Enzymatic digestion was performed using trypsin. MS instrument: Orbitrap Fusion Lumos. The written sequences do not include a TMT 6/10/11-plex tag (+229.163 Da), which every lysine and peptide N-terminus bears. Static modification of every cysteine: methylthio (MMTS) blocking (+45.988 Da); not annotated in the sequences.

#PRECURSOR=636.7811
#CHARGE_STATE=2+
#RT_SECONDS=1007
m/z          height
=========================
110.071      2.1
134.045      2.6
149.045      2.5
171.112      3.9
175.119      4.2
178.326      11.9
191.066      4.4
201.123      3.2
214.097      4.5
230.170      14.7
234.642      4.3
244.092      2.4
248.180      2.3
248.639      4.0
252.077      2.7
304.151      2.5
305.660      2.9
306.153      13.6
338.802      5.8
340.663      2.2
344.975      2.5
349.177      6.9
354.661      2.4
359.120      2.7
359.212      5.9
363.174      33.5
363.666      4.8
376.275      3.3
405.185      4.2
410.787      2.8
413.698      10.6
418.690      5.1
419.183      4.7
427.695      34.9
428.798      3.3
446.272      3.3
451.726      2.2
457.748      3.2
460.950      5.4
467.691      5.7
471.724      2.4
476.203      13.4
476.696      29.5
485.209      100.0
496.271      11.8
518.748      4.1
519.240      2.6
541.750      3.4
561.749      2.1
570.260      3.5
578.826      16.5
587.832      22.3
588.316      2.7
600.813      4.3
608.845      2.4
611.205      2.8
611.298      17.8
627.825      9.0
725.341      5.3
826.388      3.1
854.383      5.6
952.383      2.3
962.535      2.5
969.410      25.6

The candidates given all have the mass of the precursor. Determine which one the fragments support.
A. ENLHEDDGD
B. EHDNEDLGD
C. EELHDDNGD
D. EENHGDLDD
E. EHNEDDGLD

Selected: B, EHDNEDLGD. b and y ions with a match: 5 for A, 14 for B, 5 for C, 3 for D and 10 for E.

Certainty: 0.99
Assigned peaks:
  485.21 b6^2+
  427.70 b5^2+
  363.17 b4^2+
  476.70 b6-NH3^2+
  969.41 b6
  611.30 b3
  230.17 whole tag
  476.20 b6-H2O^2+
  496.27 b2
  359.21 b1
  854.38 b5
  725.34 b4
  418.69 b5-H2O^2+
  191.07 y2
  171.11 internal-LG
  570.26 b8^2+
  541.75 b7^2+
  826.39 a5
  359.12 internal-DNE
  134.05 y1
  304.15 y3
  354.66 b4-NH3^2+
  244.09 internal-NE
  952.38 b6-NH3
  561.75 b8-NH3^2+
  110.07 H immonium